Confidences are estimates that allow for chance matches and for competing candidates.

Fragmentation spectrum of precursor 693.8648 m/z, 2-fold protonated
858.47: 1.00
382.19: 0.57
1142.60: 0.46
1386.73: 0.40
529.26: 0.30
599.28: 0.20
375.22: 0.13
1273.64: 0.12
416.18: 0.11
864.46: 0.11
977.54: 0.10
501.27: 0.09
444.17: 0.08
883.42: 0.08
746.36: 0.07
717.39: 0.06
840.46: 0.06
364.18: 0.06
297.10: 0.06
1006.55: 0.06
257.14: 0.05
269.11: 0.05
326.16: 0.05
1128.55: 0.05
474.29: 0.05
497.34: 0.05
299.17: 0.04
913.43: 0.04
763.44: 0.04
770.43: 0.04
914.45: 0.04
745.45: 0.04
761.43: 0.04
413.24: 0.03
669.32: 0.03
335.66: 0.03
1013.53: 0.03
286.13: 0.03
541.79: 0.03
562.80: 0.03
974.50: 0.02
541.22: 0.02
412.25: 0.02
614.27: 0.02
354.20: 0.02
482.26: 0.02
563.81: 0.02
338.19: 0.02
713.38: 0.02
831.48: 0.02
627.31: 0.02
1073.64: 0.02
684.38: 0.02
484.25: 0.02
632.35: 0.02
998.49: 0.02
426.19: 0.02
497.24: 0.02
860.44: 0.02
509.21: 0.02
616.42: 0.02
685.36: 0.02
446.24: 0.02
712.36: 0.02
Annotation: y3 +DLK 375.22; y4 +V 474.29; y6 +TW 761.43; y7 +P 858.47; y9 +HF 1142.60; y10 +M 1273.64; b3 +IMH 382.19; b4 +F 529.26; b6^2 +PT 364.18; b7 +W 913.43; y7-H2O 840.46; y9-H2O^2 562.80; a3 354.20; a4 501.27; precursor-NH3^2 685.36; precursor 1386.73; internal MHF 416.18; internal PTWV 484.25; internal PTWVD 599.28
Proposed sequence: IMHFPTWVDLK
Est. probability: 0.99
Chemical formula: C67H99N15O15S | Calculated mass: 1385.7166 Da | Precursor mass error: -1.1 ppm | Cleavages seen: 8 of 10

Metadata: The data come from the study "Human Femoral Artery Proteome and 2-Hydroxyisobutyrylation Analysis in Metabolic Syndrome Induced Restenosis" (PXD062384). Material from Homo sapiens was analysed. Proteolysis was carried out with trypsin. Instrument: timsTOF Pro. Charge deconvolution was applied to those fragments whose charge was readable.